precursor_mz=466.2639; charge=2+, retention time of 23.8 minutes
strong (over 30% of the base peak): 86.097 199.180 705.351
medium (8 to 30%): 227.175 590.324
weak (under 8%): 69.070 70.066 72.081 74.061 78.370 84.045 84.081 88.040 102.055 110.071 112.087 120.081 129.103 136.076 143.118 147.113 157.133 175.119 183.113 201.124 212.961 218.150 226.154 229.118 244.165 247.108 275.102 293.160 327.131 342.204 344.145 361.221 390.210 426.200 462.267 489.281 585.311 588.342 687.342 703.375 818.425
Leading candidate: IIDGATVSR, high, 99%
Mods: none | Elemental formula: C39H70N12O14 | Monoisotopic mass: 930.5134 Da | Precursor error: -0.2 ppm | Share of listed intensity explained: 77% | Bond coverage: 6 of 8 | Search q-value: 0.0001 | From protein: Lipoamide acyltransferase component of branched-chain alpha-keto acid dehydrogenase complex, mitochondrial (DBT, P11181) | Species: Bos taurus | Neutral mass: 930.513 Da | Stretches of unproven order: G4-A5, V7-S8
Peaks accounted for: 86.097 imm L/I | 199.180 a2 | 705.351 y7 | 590.324 y6 | 227.175 b2 | 72.081 imm V | 818.425 y8 | 175.119 y1 | 462.267 y4 | 201.124 internal TV | 687.342 y7-H2O | 183.113 internal TV-H2O | 361.221 y3 | 74.061 imm T | 88.040 imm D | 112.087 imm R-NH3 | 342.204 b3
Probably mixed in: IDDVVNTR, 2+, precursor 466.25. Ions: 229.118 b2 | 344.145 b3 | 390.210 y3 | 489.281 y4 | 588.342 y5 | 703.375 y6

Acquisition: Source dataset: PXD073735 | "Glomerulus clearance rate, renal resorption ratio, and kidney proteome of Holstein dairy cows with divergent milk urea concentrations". Source organism: Bos taurus. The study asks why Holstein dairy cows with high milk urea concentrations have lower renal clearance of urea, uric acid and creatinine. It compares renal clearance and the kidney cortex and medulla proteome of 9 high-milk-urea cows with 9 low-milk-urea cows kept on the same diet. Experimental condition: strain: German Holstein; material: kidney cortex and medulla; medium: total mixed ration, 15% crude protein. The digesting enzyme was trypsin. Note that the instrument was Q Exactive HF.